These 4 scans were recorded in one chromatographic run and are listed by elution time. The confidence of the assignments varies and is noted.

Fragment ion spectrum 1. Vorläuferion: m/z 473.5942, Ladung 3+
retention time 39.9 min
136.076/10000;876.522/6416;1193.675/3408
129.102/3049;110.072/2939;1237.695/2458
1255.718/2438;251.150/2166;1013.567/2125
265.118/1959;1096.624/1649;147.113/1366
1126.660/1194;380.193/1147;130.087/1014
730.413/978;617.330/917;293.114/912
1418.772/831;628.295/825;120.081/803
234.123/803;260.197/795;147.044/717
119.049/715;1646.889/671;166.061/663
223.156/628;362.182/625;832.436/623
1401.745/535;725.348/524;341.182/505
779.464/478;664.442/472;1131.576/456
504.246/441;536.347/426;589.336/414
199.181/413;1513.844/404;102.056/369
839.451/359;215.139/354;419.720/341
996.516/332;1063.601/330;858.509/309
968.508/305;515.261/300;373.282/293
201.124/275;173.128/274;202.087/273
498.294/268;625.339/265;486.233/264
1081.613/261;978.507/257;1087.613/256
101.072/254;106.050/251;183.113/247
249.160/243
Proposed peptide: YELHPDKYILK (prob. 99%)
Matched peaks: 147.113: y(1) +K, 260.197: y(2) +L, 373.282: y(3) +I, 536.347: y(4) +Y, 664.442: y(5) +K, 779.464: y(6) +D, 876.522: y(7) +P, 1013.567: y(8) +H, 1126.660: y(9) +L, 1255.718: y(10) +E, 293.114: b(2) +YE, 129.102: y(1)-H2O, 130.087: y(1)-NH3, 858.509: y(7)-H2O, 498.294: y(8)-H2O 2+, 1237.695: y(10)-H2O, 265.118: a(2), 1418.772: p, 223.156: internal LH-CO, 251.150: internal LH, 341.182: internal PDK, 362.182: internal ELH-H2O, 380.193: internal ELH, 504.246: internal PDKY, 617.330: internal PDKYI, 730.413: internal PDKYIL, 102.056: imm(E), 110.072: imm(H), 136.076: imm(Y)

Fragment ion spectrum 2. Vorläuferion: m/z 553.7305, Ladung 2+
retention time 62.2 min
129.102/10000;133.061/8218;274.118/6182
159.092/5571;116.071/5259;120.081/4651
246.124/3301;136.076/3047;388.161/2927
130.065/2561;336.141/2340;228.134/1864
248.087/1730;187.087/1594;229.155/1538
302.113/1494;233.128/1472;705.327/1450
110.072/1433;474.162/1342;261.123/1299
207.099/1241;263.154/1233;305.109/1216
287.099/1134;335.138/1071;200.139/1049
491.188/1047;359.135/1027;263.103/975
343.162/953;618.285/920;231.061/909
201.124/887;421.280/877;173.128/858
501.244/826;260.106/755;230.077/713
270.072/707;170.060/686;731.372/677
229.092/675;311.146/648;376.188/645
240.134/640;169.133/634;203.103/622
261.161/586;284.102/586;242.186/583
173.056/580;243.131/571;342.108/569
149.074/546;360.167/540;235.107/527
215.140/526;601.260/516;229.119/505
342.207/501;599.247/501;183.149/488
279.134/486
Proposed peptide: SWNLDWGDN (prob. 98%)
Matched peaks: 133.061: y(1) +N, 248.087: y(2) +D, 305.109: y(3) +G, 491.188: y(4) +W, 274.118: b(2) +SW, 388.161: b(3) +N, 501.244: b(4) +L, 230.077: y(2)-H2O, 231.061: y(2)-NH3, 287.099: y(3)-H2O, 474.162: y(4)-NH3, 599.247: b(5)-NH3, 246.124: a(2), 360.167: a(3), 343.162: internal NLD, 359.135: internal DWG, 159.092: imm(W)

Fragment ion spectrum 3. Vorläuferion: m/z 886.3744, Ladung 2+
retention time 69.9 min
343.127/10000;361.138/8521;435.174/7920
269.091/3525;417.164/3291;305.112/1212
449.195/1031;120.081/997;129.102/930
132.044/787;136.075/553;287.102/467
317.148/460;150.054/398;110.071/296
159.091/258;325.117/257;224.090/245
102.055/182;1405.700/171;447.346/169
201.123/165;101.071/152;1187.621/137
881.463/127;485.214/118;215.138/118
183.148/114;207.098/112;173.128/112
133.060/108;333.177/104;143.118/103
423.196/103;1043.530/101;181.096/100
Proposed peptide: none found

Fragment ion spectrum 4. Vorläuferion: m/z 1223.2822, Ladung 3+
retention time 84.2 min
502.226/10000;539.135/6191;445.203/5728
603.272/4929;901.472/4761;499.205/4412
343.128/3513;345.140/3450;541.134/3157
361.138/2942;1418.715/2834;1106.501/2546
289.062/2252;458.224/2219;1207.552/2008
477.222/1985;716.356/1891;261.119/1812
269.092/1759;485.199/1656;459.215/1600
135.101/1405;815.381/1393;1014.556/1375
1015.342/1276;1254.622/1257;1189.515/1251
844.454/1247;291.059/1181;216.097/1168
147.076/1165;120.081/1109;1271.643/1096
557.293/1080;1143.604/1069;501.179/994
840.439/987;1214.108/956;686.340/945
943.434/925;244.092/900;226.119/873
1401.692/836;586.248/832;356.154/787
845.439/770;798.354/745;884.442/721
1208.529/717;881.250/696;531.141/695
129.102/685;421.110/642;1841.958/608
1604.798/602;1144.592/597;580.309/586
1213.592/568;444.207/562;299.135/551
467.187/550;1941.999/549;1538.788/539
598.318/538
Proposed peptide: unassigned

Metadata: Sample from Mus musculus. Sample conditions: extract: 80% acetonitrile supernatant, HLB solid phase extraction, reduced and alkylated peptides. Keep in mind that nobody digested this sample with a protease before measuring it. These spectra were measured on Q Exactive.